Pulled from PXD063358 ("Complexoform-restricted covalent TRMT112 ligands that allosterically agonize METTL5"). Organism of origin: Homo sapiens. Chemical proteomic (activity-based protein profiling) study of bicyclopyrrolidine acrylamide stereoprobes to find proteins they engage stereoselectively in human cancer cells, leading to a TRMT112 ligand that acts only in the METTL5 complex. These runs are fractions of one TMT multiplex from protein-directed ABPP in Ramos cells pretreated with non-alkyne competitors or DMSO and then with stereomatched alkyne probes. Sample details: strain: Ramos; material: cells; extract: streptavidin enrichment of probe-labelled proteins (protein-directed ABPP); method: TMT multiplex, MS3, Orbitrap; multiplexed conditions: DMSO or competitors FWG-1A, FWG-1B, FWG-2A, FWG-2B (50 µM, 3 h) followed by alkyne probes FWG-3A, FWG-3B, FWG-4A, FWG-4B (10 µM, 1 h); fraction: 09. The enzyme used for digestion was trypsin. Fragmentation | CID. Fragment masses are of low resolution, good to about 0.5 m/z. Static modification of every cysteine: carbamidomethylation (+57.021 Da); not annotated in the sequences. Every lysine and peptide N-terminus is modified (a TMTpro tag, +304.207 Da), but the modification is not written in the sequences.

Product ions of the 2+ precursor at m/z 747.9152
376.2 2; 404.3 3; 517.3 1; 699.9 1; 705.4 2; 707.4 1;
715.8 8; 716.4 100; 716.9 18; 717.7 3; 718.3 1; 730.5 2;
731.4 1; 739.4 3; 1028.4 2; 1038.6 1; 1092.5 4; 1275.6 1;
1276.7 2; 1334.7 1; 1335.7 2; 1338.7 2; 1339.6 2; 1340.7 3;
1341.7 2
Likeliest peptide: VLTQM(+15.99)GSPSVR (60%)
Measured neutral mass: 1493.816 Da
What each peak is:
b1: 404.3